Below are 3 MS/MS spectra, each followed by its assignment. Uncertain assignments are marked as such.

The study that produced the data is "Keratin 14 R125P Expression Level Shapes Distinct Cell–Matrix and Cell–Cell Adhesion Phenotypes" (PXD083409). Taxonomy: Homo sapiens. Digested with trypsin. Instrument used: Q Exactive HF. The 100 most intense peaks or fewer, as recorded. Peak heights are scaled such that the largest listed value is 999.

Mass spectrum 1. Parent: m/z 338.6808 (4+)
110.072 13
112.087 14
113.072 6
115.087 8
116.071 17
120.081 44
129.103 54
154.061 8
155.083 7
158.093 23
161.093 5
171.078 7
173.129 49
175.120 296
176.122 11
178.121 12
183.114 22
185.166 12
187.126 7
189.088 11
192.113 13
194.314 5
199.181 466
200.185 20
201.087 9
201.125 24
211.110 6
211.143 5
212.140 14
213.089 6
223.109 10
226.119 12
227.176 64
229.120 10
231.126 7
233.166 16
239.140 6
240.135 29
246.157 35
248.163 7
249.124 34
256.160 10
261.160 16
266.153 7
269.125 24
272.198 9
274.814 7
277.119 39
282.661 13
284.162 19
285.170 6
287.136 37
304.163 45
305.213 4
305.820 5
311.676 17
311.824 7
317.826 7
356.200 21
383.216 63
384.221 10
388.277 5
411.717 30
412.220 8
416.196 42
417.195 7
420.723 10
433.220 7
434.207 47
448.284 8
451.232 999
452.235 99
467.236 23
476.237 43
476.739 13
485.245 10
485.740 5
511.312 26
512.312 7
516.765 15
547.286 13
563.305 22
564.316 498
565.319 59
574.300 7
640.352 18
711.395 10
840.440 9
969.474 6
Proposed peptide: unassigned

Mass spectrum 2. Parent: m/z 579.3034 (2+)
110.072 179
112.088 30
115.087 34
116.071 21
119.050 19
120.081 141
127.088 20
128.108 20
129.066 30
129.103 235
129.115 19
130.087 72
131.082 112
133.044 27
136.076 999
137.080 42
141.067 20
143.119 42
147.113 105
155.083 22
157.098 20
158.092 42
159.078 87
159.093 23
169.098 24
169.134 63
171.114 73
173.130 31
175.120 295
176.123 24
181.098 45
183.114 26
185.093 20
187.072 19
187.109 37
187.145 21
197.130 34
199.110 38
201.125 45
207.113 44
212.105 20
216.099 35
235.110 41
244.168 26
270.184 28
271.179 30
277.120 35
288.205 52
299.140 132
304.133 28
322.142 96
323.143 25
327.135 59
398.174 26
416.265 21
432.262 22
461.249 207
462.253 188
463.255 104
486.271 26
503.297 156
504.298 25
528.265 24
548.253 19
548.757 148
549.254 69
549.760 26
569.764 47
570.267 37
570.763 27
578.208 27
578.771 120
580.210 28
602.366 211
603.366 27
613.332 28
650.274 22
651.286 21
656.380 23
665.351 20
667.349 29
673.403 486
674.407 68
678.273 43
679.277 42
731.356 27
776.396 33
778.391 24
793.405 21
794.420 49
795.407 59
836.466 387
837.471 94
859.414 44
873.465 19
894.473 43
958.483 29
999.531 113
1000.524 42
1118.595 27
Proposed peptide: SAYYAVSQLR - 0.99
Elemental formula: C52H80N14O16
Matched intensity: 56%
Cleavages seen: 8 of 9
Explained peaks: imm(R-17) at 112.088, imm(R) at 129.115, a2 at 131.082, imm(Y) at 136.076, imm(Y)+i at 137.080, b2-18 at 141.067, internal-AV-28 at 143.119, y1-17 at 158.092, b2 at 159.078, internal-VS-18 at 169.098, internal-AV at 171.114, y1 at 175.120, y1+i at 176.123, internal-VS at 187.109, internal-AY-28 at 207.113, internal-SQ at 216.099, internal-AY at 235.110, y2-17 at 271.179, y2 at 288.205, internal-YY-28 at 299.140, b3-18 at 304.133, b3 at 322.142, b3+i at 323.143, internal-YY at 327.135, internal-AYY at 398.174, y3 at 416.265, y4-17 at 486.271, y4 at 503.297, y4+i at 504.298, y5 at 602.366, y5+i at 603.366, y6-17 at 656.380, y6 at 673.403, y6+i at 674.407, y7 at 836.466, y7+i at 837.471, y8 at 999.531

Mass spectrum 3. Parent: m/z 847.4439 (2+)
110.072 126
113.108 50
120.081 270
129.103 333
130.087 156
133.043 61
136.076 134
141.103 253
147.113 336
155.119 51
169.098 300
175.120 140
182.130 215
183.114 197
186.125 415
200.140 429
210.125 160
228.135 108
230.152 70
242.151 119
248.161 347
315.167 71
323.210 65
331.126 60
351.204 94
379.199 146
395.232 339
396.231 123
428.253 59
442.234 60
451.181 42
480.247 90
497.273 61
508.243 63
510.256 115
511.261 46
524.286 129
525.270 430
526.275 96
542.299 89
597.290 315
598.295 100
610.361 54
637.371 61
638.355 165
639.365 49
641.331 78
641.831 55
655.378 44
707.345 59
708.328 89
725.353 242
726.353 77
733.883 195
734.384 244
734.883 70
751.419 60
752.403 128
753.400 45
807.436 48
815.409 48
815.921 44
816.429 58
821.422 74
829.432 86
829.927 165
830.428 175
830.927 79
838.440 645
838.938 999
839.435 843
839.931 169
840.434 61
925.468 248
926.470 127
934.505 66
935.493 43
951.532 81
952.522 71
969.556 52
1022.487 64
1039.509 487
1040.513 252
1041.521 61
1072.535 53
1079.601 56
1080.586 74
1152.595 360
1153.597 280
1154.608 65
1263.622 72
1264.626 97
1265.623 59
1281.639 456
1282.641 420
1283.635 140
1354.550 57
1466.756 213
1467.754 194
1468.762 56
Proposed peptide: QVK(+57.02)EINSLQSDFTK - 0.75; none of these - 0.25
Explained peaks: imm(F) at 120.081, y1-18 at 129.103, y1-17 at 130.087, y1 at 147.113, a2 at 200.140, b2-18 at 210.125, b2 at 228.135, y2-18 at 230.152, internal-LQ at 242.151, y2 at 248.161, internal-K(+57.02)E at 315.167, internal-QSD at 331.126, y3 at 395.232, internal-K(+57.02)EI at 428.253, internal-SDFT at 451.181, y4 at 510.256, y4+i at 511.261, b4-18 at 524.286, b4-17 at 525.270, b4-17+i at 526.275, b4 at 542.299, y5 at 597.290, y5+i at 598.295, b5-18 at 637.371, b5-17 at 638.355, y11^2 at 641.331, y11^2+i at 641.831, b5 at 655.378, y6-18 at 707.345, y6-17 at 708.328, y6 at 725.353, y6+i at 726.353, y12^2 at 733.883, y12^2+i at 734.384, y12^2+2i at 734.883, b6-18 at 751.419, b6-17 at 752.403, b6-17+i at 753.400, y7 at 838.440, prec-17^2 at 838.938, prec-17^2+i at 839.435, prec-17^2+2i at 839.931, prec-17^2+3i at 840.434, y8 at 925.468, y8+i at 926.470, b8-18 at 951.532, b8-17 at 952.522, y9-17 at 1022.487, y9 at 1039.509, y9+i at 1040.513, y9+2i at 1041.521, b9-18 at 1079.601, b9-17 at 1080.586, y10 at 1152.595, y10+i at 1153.597, y10+2i at 1154.608, y11-18 at 1263.622, y11-17 at 1264.626, y11-17+i at 1265.623, y11 at 1281.639, y11+i at 1282.641, y11+2i at 1283.635, y12 at 1466.756, y12+i at 1467.754, y12+2i at 1468.762